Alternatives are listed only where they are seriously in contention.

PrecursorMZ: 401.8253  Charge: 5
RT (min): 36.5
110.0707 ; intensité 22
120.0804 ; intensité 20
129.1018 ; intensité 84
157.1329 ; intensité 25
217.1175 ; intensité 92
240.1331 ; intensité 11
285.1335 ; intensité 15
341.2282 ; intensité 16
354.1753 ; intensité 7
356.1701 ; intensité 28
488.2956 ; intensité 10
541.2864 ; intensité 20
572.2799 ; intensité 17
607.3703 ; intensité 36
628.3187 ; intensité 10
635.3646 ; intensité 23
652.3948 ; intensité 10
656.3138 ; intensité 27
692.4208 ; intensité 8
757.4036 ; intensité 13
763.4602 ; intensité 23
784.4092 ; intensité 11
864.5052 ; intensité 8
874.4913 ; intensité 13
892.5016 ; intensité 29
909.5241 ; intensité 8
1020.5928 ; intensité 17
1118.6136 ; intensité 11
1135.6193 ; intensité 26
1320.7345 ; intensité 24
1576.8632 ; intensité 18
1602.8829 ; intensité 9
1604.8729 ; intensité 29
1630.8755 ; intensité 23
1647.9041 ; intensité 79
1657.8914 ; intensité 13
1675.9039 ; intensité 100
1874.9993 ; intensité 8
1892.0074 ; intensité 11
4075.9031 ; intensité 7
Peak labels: 217.1175: y2, 354.1753: y3, 572.2799: y5, 1892.0074: y16, 157.1329: a2, 341.2282: int(ALR), 356.1701: int(AFH), 488.2956: int(ALRF), 110.0707: Imm-H, 120.0804: Imm-F
Suggested sequence: LALRFFKEKDGKAFHPT, probability 0.90
PTMs: none
Elemental formula: C95H145N25O23
Calculated monoisotopic mass: 2004.0945 Da
Explained intensity: 26%
Bond coverage: 4 of 16
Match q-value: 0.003

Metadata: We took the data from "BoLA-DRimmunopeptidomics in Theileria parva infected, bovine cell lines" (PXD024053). Sample origin: Bos taurus. There was no protease digestion in this experiment.